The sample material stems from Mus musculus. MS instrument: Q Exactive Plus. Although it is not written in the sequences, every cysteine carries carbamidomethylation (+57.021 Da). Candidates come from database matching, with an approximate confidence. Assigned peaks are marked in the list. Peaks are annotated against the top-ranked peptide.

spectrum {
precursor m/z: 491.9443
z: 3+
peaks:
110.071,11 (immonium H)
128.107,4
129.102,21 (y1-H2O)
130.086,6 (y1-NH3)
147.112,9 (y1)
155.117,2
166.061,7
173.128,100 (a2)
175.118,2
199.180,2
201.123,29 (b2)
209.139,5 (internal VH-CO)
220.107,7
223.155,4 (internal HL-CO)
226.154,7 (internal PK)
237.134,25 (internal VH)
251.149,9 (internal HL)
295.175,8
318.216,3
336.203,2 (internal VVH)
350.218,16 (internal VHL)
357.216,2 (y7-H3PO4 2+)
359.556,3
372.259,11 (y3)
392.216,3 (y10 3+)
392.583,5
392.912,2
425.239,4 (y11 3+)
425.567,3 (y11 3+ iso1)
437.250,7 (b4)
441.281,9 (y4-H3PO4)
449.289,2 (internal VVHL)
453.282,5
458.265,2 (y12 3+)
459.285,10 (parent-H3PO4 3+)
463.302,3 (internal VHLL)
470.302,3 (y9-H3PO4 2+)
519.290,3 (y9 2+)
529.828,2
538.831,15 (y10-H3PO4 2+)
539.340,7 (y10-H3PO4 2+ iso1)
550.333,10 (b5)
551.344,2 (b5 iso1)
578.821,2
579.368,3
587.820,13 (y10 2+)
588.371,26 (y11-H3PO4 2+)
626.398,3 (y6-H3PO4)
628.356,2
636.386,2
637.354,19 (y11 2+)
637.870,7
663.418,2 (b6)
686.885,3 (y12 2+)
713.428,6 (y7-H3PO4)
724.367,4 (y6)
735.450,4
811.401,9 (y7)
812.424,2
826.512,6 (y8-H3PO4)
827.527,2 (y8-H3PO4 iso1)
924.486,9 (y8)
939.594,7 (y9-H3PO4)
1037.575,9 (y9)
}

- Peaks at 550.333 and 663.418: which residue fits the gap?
  Here the gap is 113.085, a match for leucine or isoleucine (L/I) with its residue mass of 113.084.

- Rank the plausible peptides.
  1. TVVHLLSGKS(ph)PKK 0.90
2. TVVHLLS(ph)GKSPKK 0.05
Too few site-determining ions to place the modification firmly.